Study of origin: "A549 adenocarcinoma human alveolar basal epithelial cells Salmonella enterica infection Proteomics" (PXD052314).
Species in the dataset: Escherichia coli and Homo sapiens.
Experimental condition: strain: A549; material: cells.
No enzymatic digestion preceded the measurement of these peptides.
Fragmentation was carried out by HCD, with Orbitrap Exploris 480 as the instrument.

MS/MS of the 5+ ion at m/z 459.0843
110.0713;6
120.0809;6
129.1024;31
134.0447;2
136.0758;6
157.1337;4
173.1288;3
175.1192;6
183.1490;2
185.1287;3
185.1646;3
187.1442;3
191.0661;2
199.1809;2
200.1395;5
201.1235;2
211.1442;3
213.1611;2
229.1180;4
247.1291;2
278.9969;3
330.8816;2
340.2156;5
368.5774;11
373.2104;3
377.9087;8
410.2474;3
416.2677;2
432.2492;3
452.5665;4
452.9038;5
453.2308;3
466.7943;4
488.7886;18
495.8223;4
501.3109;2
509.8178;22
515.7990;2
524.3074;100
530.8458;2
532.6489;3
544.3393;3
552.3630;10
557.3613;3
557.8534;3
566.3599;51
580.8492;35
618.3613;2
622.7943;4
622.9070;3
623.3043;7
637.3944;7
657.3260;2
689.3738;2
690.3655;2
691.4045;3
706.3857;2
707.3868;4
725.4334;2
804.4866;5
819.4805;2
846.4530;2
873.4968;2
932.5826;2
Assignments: {"175.12": "y_1 +R", "707.39": "y_5", "432.25": "y_6^2 +R", "488.79": "y_7^2 +L", "524.31": "y_8^2 +A", "580.85": "y_9^2 +I", "637.39": "y_10^2 +L", "200.14": "b_2 +AK", "509.82": "b_9^2", "340.22": "b_9^3", "566.36": "b_10^2 +L", "377.91": "b_10^3", "622.91": "b_11^2 +I", "846.45": "y_6-NH3", "515.80": "y_8-NH3^2", "157.13": "int(AL-CO)", "185.13": "int(AL)", "110.07": "imm(H)", "136.08": "imm(Y)"}
Proposed peptides: {"AKKHKRTPALIALRYQLQR": 0.98}
Theoretical neutral mass: 2290.3862 Da | Precursor mass error: -0.5 ppm | Matched intensity: 62%